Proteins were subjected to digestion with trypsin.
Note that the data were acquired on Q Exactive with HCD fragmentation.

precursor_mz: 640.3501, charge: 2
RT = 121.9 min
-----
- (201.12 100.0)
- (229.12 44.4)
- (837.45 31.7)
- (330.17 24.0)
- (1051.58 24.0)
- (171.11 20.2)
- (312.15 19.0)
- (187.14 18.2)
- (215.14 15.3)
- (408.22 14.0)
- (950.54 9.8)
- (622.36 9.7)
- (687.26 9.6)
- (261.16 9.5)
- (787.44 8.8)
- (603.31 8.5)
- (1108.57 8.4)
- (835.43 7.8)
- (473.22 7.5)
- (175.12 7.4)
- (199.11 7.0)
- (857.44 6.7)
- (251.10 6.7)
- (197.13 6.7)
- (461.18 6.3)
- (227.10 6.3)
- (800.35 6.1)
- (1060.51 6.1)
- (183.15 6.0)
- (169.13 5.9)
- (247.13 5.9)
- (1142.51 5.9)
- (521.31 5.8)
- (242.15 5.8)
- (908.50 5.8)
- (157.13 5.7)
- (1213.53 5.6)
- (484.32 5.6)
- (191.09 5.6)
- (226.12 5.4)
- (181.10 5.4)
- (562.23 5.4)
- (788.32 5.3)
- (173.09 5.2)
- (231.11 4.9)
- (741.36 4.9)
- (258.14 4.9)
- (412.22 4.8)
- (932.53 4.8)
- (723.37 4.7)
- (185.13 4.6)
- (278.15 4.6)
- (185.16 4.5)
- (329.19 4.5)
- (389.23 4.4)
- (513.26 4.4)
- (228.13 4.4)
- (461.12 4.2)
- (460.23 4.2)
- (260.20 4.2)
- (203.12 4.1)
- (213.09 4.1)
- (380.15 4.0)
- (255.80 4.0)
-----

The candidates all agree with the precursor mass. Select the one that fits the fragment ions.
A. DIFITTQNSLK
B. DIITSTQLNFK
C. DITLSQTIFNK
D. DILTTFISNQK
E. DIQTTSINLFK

Candidate C. Matches among the b and y ions: 3 for A, 5 for B, 9 for C, 3 for D and 3 for E.

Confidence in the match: 99%
Matched peaks:
201.12,a2
229.12,b2
837.45,y7
330.17,b3
1051.58,y9
312.15,b3-H2O
187.14,int. IT-CO
215.14,int. IT
408.22,y3
950.54,y8
622.36,y5
261.16,y2
197.13,int. IT-H2O
521.31,y4
932.53,y8-H2O